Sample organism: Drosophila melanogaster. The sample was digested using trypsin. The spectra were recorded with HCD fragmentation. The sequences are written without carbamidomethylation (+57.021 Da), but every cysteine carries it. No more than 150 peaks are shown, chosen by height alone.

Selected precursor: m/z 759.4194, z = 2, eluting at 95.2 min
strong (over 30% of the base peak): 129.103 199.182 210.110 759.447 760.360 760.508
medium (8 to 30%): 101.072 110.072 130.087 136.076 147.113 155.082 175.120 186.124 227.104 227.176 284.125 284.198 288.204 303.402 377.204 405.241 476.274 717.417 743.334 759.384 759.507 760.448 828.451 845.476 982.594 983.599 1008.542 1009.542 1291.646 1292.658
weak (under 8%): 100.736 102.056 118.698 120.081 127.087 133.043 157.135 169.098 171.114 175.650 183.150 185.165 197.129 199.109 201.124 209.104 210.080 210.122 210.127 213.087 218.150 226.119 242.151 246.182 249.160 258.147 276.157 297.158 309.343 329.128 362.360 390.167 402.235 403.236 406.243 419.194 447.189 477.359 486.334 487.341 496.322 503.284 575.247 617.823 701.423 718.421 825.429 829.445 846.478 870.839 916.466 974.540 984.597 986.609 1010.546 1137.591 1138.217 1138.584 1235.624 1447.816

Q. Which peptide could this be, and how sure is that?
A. LLGPEYQGALVTEK
Estimated confidence: 99%
Other possibilities: none in contention

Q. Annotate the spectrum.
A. imm(Q) 101.07; imm(E) 102.06; y1-H2O 129.10; y1-NH3 130.09; imm(Y) 136.08; y1 147.11; a2 199.18; b2 227.18; internal GAL 242.15; y2-H2O 258.15; y2 276.16; internal GPE 284.13; b3 284.20; y3 377.20; internal PEY 390.17; internal GPEY 447.19; y4 476.27; internal PEYQG 575.25; y11++ 617.82; y7 717.42; y7 iso1 718.42; y8-NH3 828.45; y8 845.48; y8 iso1 846.48; y9 1008.54; y9 iso1 1009.54; y9 iso2 1010.55; y10 1137.59; y10 iso1 1138.58

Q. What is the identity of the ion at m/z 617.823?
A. The peak at m/z 617.823 comes from y11++, that is, the last 11 residues (PEYQGALVTEK), charge 2+.

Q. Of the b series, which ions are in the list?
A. b2 and b3.

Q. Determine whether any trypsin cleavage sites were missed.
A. Zero missed sites.